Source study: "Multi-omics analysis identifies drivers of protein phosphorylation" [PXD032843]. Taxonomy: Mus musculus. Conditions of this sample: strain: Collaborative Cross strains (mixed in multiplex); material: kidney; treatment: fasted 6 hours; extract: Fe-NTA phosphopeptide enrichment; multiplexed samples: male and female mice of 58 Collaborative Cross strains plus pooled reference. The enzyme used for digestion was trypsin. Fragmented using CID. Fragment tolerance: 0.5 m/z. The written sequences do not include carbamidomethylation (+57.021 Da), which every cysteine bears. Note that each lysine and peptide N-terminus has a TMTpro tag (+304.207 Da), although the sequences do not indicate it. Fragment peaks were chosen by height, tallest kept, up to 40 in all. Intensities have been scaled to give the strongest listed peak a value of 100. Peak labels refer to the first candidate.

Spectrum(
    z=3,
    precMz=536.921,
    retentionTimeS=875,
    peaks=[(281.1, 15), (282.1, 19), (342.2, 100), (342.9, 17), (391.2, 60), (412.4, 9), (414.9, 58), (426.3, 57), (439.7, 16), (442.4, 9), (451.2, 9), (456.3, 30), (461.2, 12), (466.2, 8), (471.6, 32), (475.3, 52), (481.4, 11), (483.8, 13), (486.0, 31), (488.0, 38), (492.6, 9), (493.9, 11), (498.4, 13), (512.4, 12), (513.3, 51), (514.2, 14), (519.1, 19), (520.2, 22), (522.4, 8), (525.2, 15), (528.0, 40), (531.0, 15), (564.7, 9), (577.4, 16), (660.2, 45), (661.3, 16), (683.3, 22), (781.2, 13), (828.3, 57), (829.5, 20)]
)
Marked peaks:
b4^2+ or b5-98^2+: 391.2
y8^2+: 414.9
b6-98^2+: 426.3
b5^2+: 439.7
b1: 442.4
y4: 456.3
b6-18^2+: 466.2
b6^2+: 475.3
y5: 513.3
y5 M+1: 514.2
parent-18^3+: 531.0
b8^2+: 577.4
y6: 660.2
y6 M+1: 661.3
b4-98: 683.3
b4: 781.2
y8: 828.3
y8 M+1: 829.5
Call: HGS[Phospho]DPAFGPSPR
Est. probability: 99%
Modifications: phosphorylation on S3 | Theoretical neutral mass: 1607.7418 Da | Share of listed intensity explained: 55% | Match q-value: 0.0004 | Protein: Protein FAM83H (Fam83h, Q148V8) | Species: Mus musculus | Measured neutral mass: 1607.741 Da | Order taken from the database: G2-D4, P9-R12